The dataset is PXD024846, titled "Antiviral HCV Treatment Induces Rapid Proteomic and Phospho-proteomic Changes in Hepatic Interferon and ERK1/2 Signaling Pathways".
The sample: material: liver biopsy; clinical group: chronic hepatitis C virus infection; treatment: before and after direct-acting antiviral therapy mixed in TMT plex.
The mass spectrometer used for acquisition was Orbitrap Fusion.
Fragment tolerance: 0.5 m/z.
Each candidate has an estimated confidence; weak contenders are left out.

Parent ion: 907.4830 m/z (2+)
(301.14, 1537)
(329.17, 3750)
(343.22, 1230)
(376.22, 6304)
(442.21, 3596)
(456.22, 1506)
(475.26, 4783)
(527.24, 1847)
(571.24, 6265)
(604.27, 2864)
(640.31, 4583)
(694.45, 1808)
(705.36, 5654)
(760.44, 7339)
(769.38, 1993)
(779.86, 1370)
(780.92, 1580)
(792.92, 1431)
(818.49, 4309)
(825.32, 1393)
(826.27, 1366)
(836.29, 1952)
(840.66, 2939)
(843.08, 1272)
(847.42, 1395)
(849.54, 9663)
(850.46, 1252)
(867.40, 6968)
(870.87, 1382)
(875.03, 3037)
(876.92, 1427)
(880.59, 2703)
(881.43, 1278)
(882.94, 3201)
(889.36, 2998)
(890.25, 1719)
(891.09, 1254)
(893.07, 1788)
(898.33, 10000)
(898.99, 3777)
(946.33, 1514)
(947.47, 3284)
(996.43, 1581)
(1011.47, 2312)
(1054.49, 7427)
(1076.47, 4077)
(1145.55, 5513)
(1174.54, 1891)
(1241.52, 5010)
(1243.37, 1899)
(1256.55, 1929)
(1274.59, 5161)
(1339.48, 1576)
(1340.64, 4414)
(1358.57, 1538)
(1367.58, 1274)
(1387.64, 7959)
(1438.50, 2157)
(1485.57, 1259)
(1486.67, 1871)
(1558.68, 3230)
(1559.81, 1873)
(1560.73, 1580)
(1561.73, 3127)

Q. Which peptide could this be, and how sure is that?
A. (+229.16)-VIES(+79.97)EEITEVK(+229.16)
Confidence: firm, 99%

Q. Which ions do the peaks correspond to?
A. y1+ = 376.22; y2+ = 475.26; y3+ = 604.27; y4+ = 705.36; y5+ = 818.49; y6+ = 947.47; y7+ = 1076.47; y10+ = 1485.57; b1+ = 329.17; b2+ = 442.21; b3+ = 571.24; b5+ = 867.40; b6+ = 996.43; b9+ = 1339.48; b10+ = 1438.50; y8-H3PO4+ = 1145.55; y9-H3PO4+ = 1274.59; y10-H3PO4+ = 1387.64; y10-H3PO4++ = 694.45; b4-H3PO4+ = 640.31; b5-H3PO4+ = 769.38; b7-H3PO4+ = 1011.47; b9-H3PO4+ = 1241.52; b10-H3PO4+ = 1340.64; a1+ = 301.14; parent-H2O++ = 898.33

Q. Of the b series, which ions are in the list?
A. b1, b2, b3, b5, b6, b9 and b10.

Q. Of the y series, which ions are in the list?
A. y1, y2, y3, y4, y5, y6, y7 and y10.